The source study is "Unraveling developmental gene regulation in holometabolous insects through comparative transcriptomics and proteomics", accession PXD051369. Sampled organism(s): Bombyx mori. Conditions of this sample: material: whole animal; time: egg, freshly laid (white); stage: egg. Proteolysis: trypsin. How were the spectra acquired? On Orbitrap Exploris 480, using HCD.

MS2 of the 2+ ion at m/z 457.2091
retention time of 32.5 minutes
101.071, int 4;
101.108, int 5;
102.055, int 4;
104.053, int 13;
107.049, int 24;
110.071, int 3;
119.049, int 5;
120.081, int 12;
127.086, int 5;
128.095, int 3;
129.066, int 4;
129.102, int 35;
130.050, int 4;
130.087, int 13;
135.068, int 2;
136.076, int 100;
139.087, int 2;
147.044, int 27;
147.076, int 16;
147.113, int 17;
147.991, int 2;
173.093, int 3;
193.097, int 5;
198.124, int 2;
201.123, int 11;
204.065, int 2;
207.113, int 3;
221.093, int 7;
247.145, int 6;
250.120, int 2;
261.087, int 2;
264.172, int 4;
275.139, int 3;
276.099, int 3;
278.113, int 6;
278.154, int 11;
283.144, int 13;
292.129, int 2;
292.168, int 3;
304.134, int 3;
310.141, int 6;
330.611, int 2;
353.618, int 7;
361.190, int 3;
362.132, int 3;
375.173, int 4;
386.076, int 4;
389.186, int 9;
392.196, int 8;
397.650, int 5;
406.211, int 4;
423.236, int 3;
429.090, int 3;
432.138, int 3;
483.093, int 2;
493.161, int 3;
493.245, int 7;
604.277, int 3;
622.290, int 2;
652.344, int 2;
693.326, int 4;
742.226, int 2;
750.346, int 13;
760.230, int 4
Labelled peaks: 101.071 (internal GA-CO); 101.108 (Imm-K); 102.055 (Imm-E); 104.053 (Imm-M); 129.066 (internal GA); 129.102 (y1-H2O); 130.087 (y1-NH3); 136.076 (Imm-Y); 147.113 (y1); 193.097 (a2); 221.093 (b2); 278.154 (y2); 292.129 (b3); 375.173 (y3-NH3); 392.196 (y3); 493.245 (y4); 604.277 (y5-H2O); 622.290 (y5); 693.326 (y6); 750.346 (y7)
Assignment: YGAETNMK, probability 99%
Modifications: none; Calculated monoisotopic mass: 912.4011 Da; Precursor mass error: +2.8 ppm; Share of listed intensity explained: 52%; Backbone bonds with an ion: 7 of 7; Species: Bombyx mori; Termini: one end was not made by the enzyme; Order not shown by the fragments: none